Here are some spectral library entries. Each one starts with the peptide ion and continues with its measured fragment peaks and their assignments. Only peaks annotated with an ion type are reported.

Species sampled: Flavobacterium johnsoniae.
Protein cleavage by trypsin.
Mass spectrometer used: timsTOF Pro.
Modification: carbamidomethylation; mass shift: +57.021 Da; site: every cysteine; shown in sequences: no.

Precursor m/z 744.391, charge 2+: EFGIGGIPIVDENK
249.124=7 <a2>
277.117=9 <b2>
334.141=16 <b3>
390.195=6 <y3>
419.229=8 <a4>
447.229=5 <b4>
505.226=11 <y4>
543.259=8 <b6-H2O>
554.278=5 <int. PIVDE>
561.265=15 <b6>
604.294=12 <y5>
674.353=10 <b7>
797.391=6 <y7-NH3>
814.433=100 <y7>
927.511=10 <y8>
984.546=12 <y9>
1041.557=67 <y10>
1211.670=7 <y12>
How sure: 99%

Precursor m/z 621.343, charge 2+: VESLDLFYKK
316.152=8 <b3>
411.220=11 <b4-H2O>
438.273=20 <y3>
507.283=7 <y8^2>
562.807=24 <y9-H2O^2>
571.808=27 <y9^2>
585.339=9 <y4>
795.452=4 <y6-H2O>
813.457=55 <y6>
926.535=9 <y7>
1013.562=37 <y8>
1142.612=7 <y9>
1241.672=100 <parent>
How sure: 99%

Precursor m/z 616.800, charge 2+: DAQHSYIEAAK
289.186=3 <y3>
297.119=3 <b3-H2O>
388.160=2 <int. HSY>
418.231=2 <y4>
434.170=3 <b4-H2O>
450.727=3 <y8-H2O^2>
452.181=5 <b4>
459.734=4 <y8^2>
477.237=2 <int. YIEA>
501.249=1 <int. HSYI>
508.229=4 <b9^2>
514.753=12 <y9-H2O^2>
516.217=5 <int. QHSY>
531.314=3 <y5>
550.274=2 <y10-H2O^2>
550.768=3 <y10-NH3^2>
559.281=6 <y10^2>
607.796=6 <parent-H2O^2>
674.289=3 <a6>
684.272=3 <b6-H2O>
694.373=7 <y6>
702.283=6 <b6>
781.408=19 <y7>
815.369=10 <b7>
900.462=2 <y8-H2O>
918.478=21 <y8>
944.411=10 <b8>
1015.458=2 <b9>
1046.538=2 <y9>
1232.593=100 <parent>
How sure: 99%

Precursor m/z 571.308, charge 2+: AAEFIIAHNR
409.190=6 <y3-NH3>
419.190=11 <b4>
491.762=21 <y8-NH3^2>
497.256=62 <y4>
500.274=9 <y8^2>
532.276=12 <b5>
562.304=11 <parent-H2O^2>
610.341=99 <y5>
645.362=7 <b6>
723.425=59 <y6>
870.486=25 <y7>
981.539=9 <y8-H2O>
999.533=23 <y8>
1070.577=8 <y9>
1141.608=100 <parent>
How sure: 99%